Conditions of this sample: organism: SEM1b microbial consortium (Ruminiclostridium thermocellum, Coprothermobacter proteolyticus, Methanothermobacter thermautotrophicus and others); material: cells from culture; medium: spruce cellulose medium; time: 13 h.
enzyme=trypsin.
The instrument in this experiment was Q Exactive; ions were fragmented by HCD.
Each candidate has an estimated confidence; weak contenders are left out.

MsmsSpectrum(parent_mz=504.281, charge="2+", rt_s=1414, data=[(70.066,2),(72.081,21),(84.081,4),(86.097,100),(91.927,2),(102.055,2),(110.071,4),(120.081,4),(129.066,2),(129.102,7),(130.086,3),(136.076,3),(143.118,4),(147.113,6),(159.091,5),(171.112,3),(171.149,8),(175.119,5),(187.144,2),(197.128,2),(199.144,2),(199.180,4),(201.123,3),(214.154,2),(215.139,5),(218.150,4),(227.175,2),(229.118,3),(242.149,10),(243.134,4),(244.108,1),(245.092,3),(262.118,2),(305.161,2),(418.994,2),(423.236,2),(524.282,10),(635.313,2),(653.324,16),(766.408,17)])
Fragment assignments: 175.119 [y(1) +R], 423.236 [y(3) +TF], 524.282 [y(4) +T], 653.324 [y(5) +E], 766.408 [y(6) +L], 129.066 [b(2) +AG], 242.149 [b(3) +I], 305.161 [y(2)-NH3], 635.313 [y(5)-H2O], 214.154 [a(3)], 143.118 [internal GI-CO], 171.112 [internal GI], 199.180 [internal IL-CO], 215.139 [internal LE-CO], 227.175 [internal IL], 243.134 [internal LE], 86.097 [immonium L/I], 102.055 [immonium E], 120.081 [immonium F]
Ranking: {"AGILETTFR": "firm"}
Molecular formula: C45H74N12O14 | Calculated monoisotopic mass: 1006.5447 Da | Matched intensity: 69% | Bond coverage: 6 of 8 | Taxon: Thermoclostridium stercorarium | Residues the ladder does not order: A1-G2, T7-F8